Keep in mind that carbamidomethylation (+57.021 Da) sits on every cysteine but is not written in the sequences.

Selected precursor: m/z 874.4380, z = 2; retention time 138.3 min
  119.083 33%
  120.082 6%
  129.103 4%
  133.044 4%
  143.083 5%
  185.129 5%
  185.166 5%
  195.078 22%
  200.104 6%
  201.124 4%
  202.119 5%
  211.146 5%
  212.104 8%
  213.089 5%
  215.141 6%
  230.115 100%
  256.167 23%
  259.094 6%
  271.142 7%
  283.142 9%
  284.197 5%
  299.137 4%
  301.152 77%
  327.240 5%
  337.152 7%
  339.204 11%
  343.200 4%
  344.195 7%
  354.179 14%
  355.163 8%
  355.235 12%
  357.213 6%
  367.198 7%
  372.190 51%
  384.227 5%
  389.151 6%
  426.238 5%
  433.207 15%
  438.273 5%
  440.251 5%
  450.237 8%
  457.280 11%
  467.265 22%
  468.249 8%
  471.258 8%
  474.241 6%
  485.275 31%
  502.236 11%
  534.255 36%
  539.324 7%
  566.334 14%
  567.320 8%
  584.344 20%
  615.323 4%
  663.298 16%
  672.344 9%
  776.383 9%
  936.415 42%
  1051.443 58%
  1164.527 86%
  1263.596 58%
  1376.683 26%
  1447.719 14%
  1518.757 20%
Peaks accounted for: 433.207 -> y3 +RQ[Deamidated]E, 534.255 -> y4 +T, 663.298 -> y5 +E, 776.383 -> y6 +L, 936.415 -> y7 +C, 1051.443 -> y8 +D, 1164.527 -> y9 +L, 1263.596 -> y10 +V, 1376.683 -> y11 +L, 1447.719 -> y12 +A, 1518.757 -> y13 +A, 230.115 -> b2 +TQ, 301.152 -> b3 +A, 372.190 -> b4 +A, 485.275 -> b5 +L, 584.344 -> b6 +V, 259.094 -> y2-H2O, 212.104 -> b2-H2O, 213.089 -> b2-NH3, 283.142 -> b3-H2O, 354.179 -> b4-H2O, 355.163 -> b4-NH3, 467.265 -> b5-H2O, 468.249 -> b5-NH3, 566.334 -> b6-H2O, 567.320 -> b6-NH3, 202.119 -> a2, 344.195 -> a4, 457.280 -> a5, 143.083 -> AA internal, 185.129 -> AL internal, 200.104 -> QA internal, 256.167 -> AAL internal, 271.142 -> QAA internal, 284.197 -> ALV internal, 355.235 -> AALV internal, 384.227 -> QAAL internal, 389.151 -> LDC internal, 502.236 -> LDCL internal, 133.044 -> C(cam) immonium
Putative peptide: TQAALVLDCLETRQ[Deamidated]E (confidence 99%)
Modifications: deamidation on Q14; Matched intensity: 82%; Bond coverage: 11 of 14; Source protein: Formimidoyltransferase-cyclodeaminase (FTCD, O95954); Position in protein: 527-541; Taxon: Homo sapiens; Measured neutral mass: 1746.861 Da

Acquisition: The sample under study is from Homo sapiens. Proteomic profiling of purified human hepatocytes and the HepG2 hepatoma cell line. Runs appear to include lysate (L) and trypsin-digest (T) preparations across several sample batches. The sample: method: Q Exactive, LC-MS/MS. Fragmentation method: HCD.